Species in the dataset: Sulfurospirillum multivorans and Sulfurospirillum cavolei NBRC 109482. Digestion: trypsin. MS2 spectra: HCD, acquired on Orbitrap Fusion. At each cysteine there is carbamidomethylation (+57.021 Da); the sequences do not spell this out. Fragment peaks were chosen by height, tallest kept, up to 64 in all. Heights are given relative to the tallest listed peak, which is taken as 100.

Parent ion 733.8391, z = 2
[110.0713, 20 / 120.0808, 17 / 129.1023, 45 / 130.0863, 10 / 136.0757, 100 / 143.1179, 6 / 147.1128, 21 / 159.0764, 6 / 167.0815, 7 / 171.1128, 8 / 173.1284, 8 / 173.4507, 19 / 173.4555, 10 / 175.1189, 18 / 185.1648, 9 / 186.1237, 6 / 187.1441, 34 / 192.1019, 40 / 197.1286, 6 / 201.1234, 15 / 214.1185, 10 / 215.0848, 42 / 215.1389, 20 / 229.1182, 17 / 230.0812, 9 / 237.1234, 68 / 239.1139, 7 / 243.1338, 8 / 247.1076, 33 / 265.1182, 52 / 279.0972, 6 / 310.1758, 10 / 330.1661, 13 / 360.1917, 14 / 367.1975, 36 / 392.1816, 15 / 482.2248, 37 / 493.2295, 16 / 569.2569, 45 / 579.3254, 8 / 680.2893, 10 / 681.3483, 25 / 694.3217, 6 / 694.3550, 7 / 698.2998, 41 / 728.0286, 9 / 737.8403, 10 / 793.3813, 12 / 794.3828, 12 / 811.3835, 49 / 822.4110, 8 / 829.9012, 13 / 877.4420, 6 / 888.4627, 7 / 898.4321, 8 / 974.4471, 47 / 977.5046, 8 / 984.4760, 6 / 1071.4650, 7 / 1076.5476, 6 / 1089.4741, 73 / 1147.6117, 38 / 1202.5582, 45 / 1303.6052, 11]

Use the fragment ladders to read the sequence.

The precursor m/z of 733.8391 at charge 2+ translates to a neutral mass of 1465.664 Da.

The y ladder begins at 19.018 (water plus a proton) and is read from the C-terminus:
y1 147.1128: +128.0950 = K
y2 310.1758: +163.0630 = Y
y3 367.1975: +57.0217 = G
y4 482.2248: +115.0273 = possibly D
y5 569.2569: +87.0321 = S
y6 698.2998: +129.0429 = E
y7 811.3835: +113.0837 = L/I
y8 974.4471: +163.0636 = Y
y9 1089.4741: +115.0270 = D
y10 1202.5582: +113.0841 = L/I
y11 1303.6052: +101.0470 = T
From the end of the y ladder to the whole peptide (MH+): 163.07 = Y

b series, N-terminal end first, starting from the mass of a proton (1.007):
b2 265.1182: +264.1109 = perhaps T + Y (order unknown)
b4 493.2295: +228.1113 = perhaps D + L/I, or E + V, or M + P (order unknown)

What the steps support is YTLDYLES{115.0273}GYK; they leave the rest open. Mass does not tell L from I, so L stands for either.

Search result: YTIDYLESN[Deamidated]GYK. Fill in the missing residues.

N[Deamidated] accounts for the 115.0273 gap (calc. 115.027).
The peptide's calculated mass is 1465.661 Da.

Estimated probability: 99%
Interpreted peaks: {"y1-18": 129.10, "y1-17": 130.09, "Imm-Y": 136.08, "y1": 147.11, "int. TI-28": 187.14, "int. TI-18": 197.13, "int. ID-28": 201.12, "int. TI": 215.14, "int. ID": 229.12, "a2": 237.12, "int. LE": 243.13, "b2-18": 247.11, "b2": 265.12, "int. DY": 279.10, "y2": 310.18, "int. TID": 330.17, "b3-18": 360.19, "y3": 367.20, "int. IDY": 392.18, "y4": 482.22, "b4": 493.23, "y5": 569.26, "y6-18": 680.29, "y6": 698.30, "y7": 811.38, "y8": 974.45, "y9-18": 1071.47, "y9": 1089.47, "y10": 1202.56, "y11": 1303.61}